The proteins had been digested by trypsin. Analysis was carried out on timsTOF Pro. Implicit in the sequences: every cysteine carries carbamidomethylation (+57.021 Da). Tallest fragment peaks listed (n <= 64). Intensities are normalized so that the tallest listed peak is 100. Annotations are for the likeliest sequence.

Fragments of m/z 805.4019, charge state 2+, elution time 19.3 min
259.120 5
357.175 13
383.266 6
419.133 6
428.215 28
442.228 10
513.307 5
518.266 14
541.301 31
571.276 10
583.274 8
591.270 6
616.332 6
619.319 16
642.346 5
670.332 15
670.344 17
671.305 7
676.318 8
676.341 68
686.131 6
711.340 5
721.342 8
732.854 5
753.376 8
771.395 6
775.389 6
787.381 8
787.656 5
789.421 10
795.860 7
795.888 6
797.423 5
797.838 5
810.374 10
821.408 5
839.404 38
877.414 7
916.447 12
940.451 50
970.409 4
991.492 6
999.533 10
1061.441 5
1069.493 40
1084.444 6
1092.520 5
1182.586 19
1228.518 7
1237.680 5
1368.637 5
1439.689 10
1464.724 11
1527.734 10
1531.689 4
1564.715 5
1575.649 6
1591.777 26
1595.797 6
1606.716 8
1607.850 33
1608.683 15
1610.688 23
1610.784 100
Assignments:
mz,ion
518.27,y6
619.32,y7 +T
676.34,y8 +G
839.40,y9 +Y
940.45,y10 +T
1069.49,y11 +E
1182.59,y12 +L
1368.64,y14 +DA
1439.69,y15 +A
357.18,b4
428.22,b5 +A
541.30,b6 +L
670.34,b7 +E
771.40,b8 +T
991.49,b10 +YG
1092.52,b11 +T
583.27,y12-NH3++
676.32,y14-NH3++
711.34,y15-H2O++
753.38,b8-H2O
916.45,b9-H2O
513.31,a6
642.35,a7
Proposed sequence: AVADALETYGTGAGGTR - high
Mods: none
Share of listed intensity explained: 48%
Precursor neutral mass: 1608.789 Da